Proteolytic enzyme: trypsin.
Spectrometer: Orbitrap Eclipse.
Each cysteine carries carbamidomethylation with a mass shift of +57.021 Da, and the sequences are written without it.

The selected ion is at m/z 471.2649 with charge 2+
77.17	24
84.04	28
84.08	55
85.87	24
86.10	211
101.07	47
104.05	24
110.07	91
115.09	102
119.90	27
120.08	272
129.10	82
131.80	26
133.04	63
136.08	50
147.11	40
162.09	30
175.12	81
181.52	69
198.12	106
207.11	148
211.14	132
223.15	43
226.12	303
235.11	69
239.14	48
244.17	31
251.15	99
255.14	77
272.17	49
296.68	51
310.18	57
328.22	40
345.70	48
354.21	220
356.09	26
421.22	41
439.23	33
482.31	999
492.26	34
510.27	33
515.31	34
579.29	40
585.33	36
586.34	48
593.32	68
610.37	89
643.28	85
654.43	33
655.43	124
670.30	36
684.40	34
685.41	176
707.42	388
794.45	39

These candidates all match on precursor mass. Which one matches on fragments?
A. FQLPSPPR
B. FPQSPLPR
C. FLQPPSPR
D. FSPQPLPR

Answer D: FSPQPLPR. b and y ions with a match: 3 for A, 4 for B, 3 for C and 8 for D.

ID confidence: high, 99%
Identified fragments:
m/z 175.12: y1
m/z 272.17: y2
m/z 482.31: y4
m/z 610.37: y5
m/z 707.42: y6
m/z 354.21: y6²⁺
m/z 794.45: y7
m/z 235.11: b2
m/z 255.14: y2-NH3
m/z 345.70: y6-NH3²⁺
m/z 207.11: a2
m/z 198.12: internal PQ-CO
m/z 211.14: internal PL
m/z 226.12: internal PQ
m/z 84.04: immonium Q-NH3
m/z 86.10: immonium L/I
m/z 101.07: immonium Q
m/z 120.08: immonium F